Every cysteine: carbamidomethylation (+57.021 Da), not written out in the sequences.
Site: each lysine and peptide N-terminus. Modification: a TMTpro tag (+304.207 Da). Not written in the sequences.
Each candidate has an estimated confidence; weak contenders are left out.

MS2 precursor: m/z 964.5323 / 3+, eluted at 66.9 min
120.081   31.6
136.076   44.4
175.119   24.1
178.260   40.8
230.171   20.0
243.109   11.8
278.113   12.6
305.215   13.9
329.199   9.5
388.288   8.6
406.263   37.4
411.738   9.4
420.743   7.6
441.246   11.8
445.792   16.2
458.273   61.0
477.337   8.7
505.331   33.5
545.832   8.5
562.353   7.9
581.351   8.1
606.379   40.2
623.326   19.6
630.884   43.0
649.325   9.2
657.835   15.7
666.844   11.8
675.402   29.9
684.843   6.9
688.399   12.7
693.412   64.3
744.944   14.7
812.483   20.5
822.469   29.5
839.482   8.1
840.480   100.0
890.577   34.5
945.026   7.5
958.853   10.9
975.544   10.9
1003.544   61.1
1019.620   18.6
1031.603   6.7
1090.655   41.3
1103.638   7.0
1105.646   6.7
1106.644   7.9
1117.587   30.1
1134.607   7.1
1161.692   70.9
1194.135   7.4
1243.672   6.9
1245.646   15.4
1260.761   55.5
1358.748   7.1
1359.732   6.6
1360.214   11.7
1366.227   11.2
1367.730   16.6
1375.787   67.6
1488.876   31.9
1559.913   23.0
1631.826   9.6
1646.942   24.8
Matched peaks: imm(F) at 120.08, imm(Y) at 136.08, y(1) at 175.12, int. NQ at 243.11, int. YN at 278.11, tag ion at 305.22, b(1) at 406.26, y(4)-17 at 441.25, y(5)^2 at 445.79, y(4) at 458.27, a(2) at 477.34, b(2) at 505.33, y(7)^2 at 545.83, int. EK at 562.35, y(8)^2 at 581.35, b(3) at 606.38, y(9)^2 at 630.88, b(4)-18 at 675.40, y(10)^2 at 688.40, b(4) at 693.41, y(11)^2 at 744.94, a(5) at 812.48, b(5)-18 at 822.47, b(5) at 840.48, y(5) at 890.58, y(15)^2 at 945.03, precursor-17^3 at 958.85, a(6) at 975.54, b(6) at 1003.54, y(6) at 1019.62, y(7) at 1090.66, b(7) at 1117.59, y(18)-18^2 at 1134.61, y(8) at 1161.69, y(19)^2 at 1194.14, y(20)^2 at 1243.67, b(8) at 1245.65, y(9) at 1260.76, y(10) at 1375.79, y(11) at 1488.88, y(12) at 1559.91, b(12) at 1631.83, y(13) at 1646.94
Suggested sequence: TVTSFYNQSAIDVAAEKPSVR
Confidence: firm
Mods: only the fixed ones
Formula: C116[13C]14H209N29[15N]4O40
Calculated monoisotopic mass: 2890.5686 Da
Matched intensity: 83%
Bond coverage: 18 of 20
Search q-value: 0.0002
From protein: Branched-chain alpha-ketoacid dehydrogenase kinase (Bckdk, O55028)
Protein positions: 49-69

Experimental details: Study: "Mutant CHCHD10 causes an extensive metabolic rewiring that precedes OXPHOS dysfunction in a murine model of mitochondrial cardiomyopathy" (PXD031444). Organism: Mus musculus. Sample conditions: material: heart. enzyme=trypsin. Instrument = Orbitrap Fusion Lumos; fragmentation = HCD.